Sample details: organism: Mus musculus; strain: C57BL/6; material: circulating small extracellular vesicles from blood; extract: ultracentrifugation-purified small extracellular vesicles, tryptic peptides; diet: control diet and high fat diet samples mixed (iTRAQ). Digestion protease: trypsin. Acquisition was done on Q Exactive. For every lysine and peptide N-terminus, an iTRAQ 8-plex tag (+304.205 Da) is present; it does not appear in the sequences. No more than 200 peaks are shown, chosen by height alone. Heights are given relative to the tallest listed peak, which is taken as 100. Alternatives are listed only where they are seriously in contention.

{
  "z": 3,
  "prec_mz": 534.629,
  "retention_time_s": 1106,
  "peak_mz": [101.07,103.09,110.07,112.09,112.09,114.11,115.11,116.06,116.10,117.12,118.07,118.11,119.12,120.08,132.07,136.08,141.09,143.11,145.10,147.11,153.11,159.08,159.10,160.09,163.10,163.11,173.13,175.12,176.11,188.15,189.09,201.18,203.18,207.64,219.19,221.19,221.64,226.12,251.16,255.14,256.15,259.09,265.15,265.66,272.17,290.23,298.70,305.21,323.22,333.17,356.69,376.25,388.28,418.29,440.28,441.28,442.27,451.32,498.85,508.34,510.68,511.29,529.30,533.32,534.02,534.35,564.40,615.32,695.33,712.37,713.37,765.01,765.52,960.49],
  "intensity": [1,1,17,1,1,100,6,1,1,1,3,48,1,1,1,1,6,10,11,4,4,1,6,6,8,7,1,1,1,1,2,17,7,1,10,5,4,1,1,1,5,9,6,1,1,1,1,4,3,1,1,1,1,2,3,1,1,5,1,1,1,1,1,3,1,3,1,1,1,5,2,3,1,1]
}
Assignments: reporter (114.11) | reporter (118.11) | immonium H (110.07) | reporter (115.11) | b2^2 (265.15) | y6 (712.37) | b2-H2O^2 (256.15) | b1^2 (221.64) | whole tag (305.21) | y6 13C (713.37) | y5 (615.32) | y2 (272.17) | b2-H2O (511.29) | y8 (960.49) | b1 (442.27) | y6^2 (356.69) | b2^2 13C (265.66) | b2 (529.30) | immonium Q (101.07) | reporter (119.12) | y2-NH3 (255.14) | y1 (175.12) | reporter (117.12) | immonium R-NH3 (112.09)
Suggested sequence: HSIFTPQTNPR
ID confidence: confident
Modifications: only the fixed ones
Elemental formula: C64[13C]7H112N21[15N]O20
Calculated monoisotopic mass: 1600.8628 Da
Intensity explained: 56%
Backbone bonds with an ion: 7 of 10
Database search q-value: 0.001
Neutral mass: 1600.865 Da
Order not shown by the fragments: F4-T5, Q7-N9